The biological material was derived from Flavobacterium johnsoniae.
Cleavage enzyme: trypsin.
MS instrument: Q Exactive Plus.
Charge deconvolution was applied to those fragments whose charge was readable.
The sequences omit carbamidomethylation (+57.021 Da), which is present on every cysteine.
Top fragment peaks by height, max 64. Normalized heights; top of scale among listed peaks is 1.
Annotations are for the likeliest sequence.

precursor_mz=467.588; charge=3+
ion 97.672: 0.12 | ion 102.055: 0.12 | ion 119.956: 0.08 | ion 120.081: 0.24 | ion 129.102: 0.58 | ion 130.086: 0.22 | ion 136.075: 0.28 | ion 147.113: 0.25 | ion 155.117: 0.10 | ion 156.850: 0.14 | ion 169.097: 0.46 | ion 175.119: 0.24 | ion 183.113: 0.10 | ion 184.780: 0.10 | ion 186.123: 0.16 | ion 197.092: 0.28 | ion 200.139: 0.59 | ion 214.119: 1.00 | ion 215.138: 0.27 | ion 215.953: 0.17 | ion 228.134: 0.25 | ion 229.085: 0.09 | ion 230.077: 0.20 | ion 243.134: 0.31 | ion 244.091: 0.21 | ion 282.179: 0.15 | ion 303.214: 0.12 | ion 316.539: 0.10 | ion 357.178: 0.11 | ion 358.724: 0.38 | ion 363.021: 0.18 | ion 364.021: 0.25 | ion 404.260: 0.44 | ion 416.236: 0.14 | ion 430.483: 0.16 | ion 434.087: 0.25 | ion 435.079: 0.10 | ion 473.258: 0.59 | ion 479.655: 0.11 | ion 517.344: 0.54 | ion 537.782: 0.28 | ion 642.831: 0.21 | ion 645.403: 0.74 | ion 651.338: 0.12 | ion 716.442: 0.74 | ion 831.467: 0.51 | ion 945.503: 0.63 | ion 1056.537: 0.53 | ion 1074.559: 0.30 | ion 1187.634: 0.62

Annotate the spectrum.
147.113 -> y1, 303.214 -> y2, 404.260 -> y3, 517.344 -> y4, 645.403 -> y5, 716.442 -> y6, 358.724 -> y6++, 831.467 -> y7, 416.236 -> y7++, 945.503 -> y8, 473.258 -> y8++, 1074.559 -> y9, 537.782 -> y9++, 1187.634 -> y10, 651.338 -> y11++, 214.119 -> b2, 129.102 -> y1-H2O, 130.086 -> y1-NH3, 1056.537 -> y9-H2O, 642.831 -> y11-NH3++, 197.092 -> b2-NH3, 186.123 -> a2, 200.139 -> int(NL-CO), 215.138 -> int(IT), 228.134 -> int(NL), 230.077 -> int(NN[Deamidated]), 243.134 -> int(LE), 244.091 -> int(EN), 357.178 -> int(NLE), 102.055 -> immonium E

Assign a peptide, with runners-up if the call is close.
VNLENN[Deamidated]AQITRK (prob. 0.99)

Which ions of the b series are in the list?
b2.

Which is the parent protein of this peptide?
RemA (remA, A5FLS4), residues 1421 to 1432.

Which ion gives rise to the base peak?
The annotation at m/z 214.119 is b2, which stands for the first 2 residues (VN), charge 1+.